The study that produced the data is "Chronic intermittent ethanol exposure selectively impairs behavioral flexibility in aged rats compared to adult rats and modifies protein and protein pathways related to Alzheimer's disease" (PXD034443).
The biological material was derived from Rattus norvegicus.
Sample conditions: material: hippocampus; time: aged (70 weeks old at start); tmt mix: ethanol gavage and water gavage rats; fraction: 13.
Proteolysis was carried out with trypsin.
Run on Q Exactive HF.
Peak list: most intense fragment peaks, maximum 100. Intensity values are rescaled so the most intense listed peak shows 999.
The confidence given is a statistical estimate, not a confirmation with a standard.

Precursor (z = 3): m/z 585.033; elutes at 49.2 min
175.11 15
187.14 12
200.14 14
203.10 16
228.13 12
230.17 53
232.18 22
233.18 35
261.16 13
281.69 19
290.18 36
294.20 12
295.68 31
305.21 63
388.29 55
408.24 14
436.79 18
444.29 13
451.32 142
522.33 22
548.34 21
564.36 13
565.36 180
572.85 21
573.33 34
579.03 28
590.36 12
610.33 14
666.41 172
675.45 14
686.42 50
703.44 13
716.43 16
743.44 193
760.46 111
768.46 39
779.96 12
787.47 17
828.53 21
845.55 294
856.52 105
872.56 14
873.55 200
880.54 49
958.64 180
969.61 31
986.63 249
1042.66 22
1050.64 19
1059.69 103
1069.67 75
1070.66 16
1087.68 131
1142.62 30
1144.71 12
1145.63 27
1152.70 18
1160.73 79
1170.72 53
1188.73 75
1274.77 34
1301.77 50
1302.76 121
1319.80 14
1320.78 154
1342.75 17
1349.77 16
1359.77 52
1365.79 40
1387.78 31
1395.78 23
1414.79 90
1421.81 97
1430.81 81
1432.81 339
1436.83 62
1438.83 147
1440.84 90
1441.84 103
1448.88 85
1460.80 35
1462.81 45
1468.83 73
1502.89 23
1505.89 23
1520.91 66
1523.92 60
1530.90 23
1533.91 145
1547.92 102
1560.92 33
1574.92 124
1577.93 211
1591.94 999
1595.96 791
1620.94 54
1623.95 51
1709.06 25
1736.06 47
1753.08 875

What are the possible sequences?
(+304.21)-REIGILTTNK(+304.21)
Assignment confidence: secure

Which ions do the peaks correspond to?
| m/z | ion |
|---|---|
| 1753.08 | p |
| 845.55 | a5 |
| 986.63 | b6 |
| 873.55 | b5 |
| 743.44 | b4-NH3 |
| 565.36 | y2 |
| 958.64 | a6 |
| 666.41 | y3 |
| 451.32 | y1 |
| 1087.68 | b7 |
| 1302.76 | b9 |
| 760.46 | b4 |
| 856.52 | b5-NH3 |
| 1059.69 | a7 |
| 1160.73 | a8 |
| 1069.67 | b7-H2O |
| 1188.73 | b8 |
| 305.21 | intact tag |
| 1170.72 | b8-H2O |
| 686.42 | b3-NH3 |
| 880.54 | y5 |
| 1274.77 | y9-H2O |
| 573.33 | b2-NH3 |
| 295.68 | b2²⁺ |
| 969.61 | b6-NH3 |
| 579.03 | p-H2O³⁺ |
| 548.34 | y2-NH3 |
| 1050.64 | y7 |
| 1070.66 | b7-NH3 |
| 675.45 | a3 |
| 703.44 | b3 |
| 590.36 | b2 |